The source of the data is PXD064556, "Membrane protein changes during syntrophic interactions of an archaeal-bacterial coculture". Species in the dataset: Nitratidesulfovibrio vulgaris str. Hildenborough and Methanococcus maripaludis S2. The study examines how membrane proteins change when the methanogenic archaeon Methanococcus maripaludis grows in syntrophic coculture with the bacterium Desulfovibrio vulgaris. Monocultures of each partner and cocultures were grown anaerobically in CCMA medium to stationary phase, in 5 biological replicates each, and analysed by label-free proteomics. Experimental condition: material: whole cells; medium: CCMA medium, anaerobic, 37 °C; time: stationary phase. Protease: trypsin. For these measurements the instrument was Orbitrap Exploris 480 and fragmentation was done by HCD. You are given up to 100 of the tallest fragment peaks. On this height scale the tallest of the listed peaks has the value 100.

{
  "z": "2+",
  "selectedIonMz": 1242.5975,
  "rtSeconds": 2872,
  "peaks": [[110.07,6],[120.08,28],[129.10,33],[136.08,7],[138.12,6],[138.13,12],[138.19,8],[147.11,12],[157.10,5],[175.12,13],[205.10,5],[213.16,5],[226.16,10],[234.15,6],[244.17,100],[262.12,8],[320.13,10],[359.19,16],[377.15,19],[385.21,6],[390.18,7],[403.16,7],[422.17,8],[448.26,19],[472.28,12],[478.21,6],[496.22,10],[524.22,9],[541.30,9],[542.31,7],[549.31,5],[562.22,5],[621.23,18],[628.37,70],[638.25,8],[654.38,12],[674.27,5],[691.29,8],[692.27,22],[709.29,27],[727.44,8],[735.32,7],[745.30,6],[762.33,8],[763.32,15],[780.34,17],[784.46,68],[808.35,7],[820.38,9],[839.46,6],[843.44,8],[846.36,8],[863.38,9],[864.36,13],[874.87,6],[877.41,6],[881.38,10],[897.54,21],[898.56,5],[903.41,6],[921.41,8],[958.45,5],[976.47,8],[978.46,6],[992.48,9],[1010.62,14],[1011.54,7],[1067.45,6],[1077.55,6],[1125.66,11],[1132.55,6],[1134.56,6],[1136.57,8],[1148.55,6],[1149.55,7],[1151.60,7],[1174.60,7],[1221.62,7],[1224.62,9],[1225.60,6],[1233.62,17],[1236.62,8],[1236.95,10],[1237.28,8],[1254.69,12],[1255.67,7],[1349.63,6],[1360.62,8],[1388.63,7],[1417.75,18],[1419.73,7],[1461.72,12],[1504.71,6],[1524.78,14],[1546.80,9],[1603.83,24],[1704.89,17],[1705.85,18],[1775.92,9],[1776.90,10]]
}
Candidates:
1) DGFGFNAATGEYEDLIGVGVIDPK (prob. 0.90)
PTMs: none | Chemical formula: C112H166N26O38 | Bonds covered: 20 of 23 | Organism: Nitratidesulfovibrio vulgaris | Measured neutral mass: 2483.180 Da
Assigned peaks: imm. F (120.08) | y1-H2O (129.10) | imm. Y (136.08) | y1 (147.11) | internal-GV (157.10) | internal-GF (205.10) | internal-VI (213.16) | y2-H2O (226.16) | y2 (244.17) | internal-FN (262.12) | b3 (320.13) | y3 (359.19) | b4 (377.15) | internal-GFNA (390.18) | y4 (472.28) | a5 (496.22) | b5 (524.22) | b6-NH3 (621.23) | y6 (628.37) | b6 (638.25) | b7-H2O (691.29) | b7-NH3 (692.27) | b7 (709.29) | y7 (727.44) | b8-H2O (762.33) | b8 (780.34) | y8 (784.46) | b9-H2O (863.38) | b9-NH3 (864.36) | b9 (881.38) | y9 (897.54) | y10 (1010.62) | b11 (1067.45) | y11 (1125.66) | y12 (1254.69) | y13 (1417.75) | y14 (1546.80) | y15 (1603.83) | y16 (1704.89) | y17 (1775.92)